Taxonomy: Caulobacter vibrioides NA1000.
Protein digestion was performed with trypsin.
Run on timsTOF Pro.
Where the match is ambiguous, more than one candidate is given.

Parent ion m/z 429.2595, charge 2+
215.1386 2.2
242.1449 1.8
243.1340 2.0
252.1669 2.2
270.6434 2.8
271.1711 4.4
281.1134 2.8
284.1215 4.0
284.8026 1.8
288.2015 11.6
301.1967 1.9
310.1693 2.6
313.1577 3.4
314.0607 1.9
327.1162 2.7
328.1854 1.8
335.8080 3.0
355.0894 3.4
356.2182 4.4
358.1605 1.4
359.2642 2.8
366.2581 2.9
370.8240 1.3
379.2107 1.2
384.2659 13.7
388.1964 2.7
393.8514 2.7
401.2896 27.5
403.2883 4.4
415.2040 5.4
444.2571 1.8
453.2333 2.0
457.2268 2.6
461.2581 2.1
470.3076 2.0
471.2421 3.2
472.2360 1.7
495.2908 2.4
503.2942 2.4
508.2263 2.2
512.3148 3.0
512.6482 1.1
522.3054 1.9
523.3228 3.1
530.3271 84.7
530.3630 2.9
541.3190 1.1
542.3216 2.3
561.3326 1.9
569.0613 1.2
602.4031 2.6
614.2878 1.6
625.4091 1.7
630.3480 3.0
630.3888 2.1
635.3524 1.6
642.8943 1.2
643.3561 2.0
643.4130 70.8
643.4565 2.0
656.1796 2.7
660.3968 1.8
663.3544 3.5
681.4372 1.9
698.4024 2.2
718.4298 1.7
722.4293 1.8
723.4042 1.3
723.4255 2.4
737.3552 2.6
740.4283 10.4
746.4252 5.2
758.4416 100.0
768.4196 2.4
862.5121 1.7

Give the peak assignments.
mz,ion
288.2015,y2 +LR
401.2896,y3 +L
530.3271,y4 +E
643.4130,y5 +I
758.4416,y6 +D
328.1854,b3 +VDI
457.2268,b4 +E
512.3148,y4-H2O
740.4283,y6-H2O
215.1386,internal-IE-CO
243.1340,internal-IE
356.2182,internal-IEL
358.1605,internal-DIE
471.2421,internal-DIEL

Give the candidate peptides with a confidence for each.
VDIELLR
Est. probability: 99%

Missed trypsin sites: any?
There are none.

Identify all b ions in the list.
b3 and b4.

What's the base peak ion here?
The peak at m/z 758.4416 belongs to y6, i.e. the last 6 residues (DIELLR), charge 1+.